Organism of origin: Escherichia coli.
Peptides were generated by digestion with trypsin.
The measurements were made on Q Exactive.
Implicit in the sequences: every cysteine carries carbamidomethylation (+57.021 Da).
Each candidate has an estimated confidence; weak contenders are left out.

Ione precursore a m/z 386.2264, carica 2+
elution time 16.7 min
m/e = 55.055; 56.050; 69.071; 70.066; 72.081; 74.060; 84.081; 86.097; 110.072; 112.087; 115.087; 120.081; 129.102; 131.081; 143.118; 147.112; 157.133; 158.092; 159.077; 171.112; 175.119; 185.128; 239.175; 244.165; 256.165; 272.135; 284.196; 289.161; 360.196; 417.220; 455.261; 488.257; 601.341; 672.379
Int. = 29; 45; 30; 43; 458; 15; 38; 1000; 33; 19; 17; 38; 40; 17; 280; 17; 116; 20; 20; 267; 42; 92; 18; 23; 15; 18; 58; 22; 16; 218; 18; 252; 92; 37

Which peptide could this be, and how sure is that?
VAIAGAGGR (near certain, 99%)

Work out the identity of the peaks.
[(72.081, "immonium V"), (86.097, "immonium L/I"), (112.087, "immonium R-NH3"), (143.118, "a2"), (157.133, "internal-AI-CO"), (158.092, "y1-NH3"), (171.112, "b2"), (175.119, "y1"), (185.128, "internal-AI"), (256.165, "internal-AIA"), (272.135, "y3-NH3"), (284.196, "b3"), (289.161, "y3"), (360.196, "y4"), (417.220, "y5"), (488.257, "y6"), (601.341, "y7"), (672.379, "y8")]

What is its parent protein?
4-hydroxy-tetrahydrodipicolinate reductase (dapB, P58209), residues 8 to 16.

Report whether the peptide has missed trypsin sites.
Zero.